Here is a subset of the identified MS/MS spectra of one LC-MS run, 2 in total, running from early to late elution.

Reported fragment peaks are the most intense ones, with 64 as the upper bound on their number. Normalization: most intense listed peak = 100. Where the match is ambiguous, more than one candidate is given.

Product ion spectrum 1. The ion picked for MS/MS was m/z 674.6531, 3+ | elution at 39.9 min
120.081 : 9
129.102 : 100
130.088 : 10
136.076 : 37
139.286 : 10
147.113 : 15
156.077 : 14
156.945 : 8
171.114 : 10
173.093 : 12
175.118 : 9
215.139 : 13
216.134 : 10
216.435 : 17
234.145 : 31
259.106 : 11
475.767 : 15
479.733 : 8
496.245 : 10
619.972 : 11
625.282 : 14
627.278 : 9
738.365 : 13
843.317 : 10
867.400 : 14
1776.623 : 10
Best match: IKGPSGNDGGNSAEIEFDSK
Chance of being right: 0.90
Modifications: none | Intensity explained: 57% | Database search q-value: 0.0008 | Neutral mass: 2020.937 Da | Order not shown by the fragments: I1-D8, G9-A13, F17-D18
Annotation:
129.102  y1-H2O
234.145  y2
147.113  y1
625.282  y5
867.400  y7
738.365  y6
259.106  int. SGN
216.134  y2-H2O
496.245  y4
130.088  y1-NH3
120.081  imm. F
627.278  y12++

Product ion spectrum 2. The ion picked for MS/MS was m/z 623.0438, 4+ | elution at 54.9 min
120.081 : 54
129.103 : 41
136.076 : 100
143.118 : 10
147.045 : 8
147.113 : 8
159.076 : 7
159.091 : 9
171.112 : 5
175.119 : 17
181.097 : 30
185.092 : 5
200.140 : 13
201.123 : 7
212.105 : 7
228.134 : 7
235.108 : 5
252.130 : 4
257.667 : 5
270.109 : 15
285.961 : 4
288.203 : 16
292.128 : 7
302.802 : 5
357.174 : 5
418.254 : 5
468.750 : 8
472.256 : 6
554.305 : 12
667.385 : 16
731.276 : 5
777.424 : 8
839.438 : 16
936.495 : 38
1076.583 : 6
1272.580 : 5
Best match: YQETTTVHSGNGMFPGDLHELR
Chance of being right: 0.90
Modifications: none | Intensity explained: 59% | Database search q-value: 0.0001 | Neutral mass: 2488.146 Da | Order not shown by the fragments: Y1-Q2, E3-F14, G16-D17, H19-E20
Annotation:
136.076  imm. Y
120.081  imm. F
936.495  y8
175.119  y1
839.438  y7
667.385  y5
288.203  y2
270.109  int. PGD
554.305  y4
468.750  y8++
292.128  b2
201.123  int. TV

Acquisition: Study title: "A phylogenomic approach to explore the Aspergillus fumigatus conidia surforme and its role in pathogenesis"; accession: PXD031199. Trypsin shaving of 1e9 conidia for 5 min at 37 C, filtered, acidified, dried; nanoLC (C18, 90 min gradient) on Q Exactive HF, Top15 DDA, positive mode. Recorded for this sample: material: conidial surface peptides (trypsin shaving); medium: potato dextrose agar. The peptides result from digestion with trypsin. MS instrument: Q Exactive HF.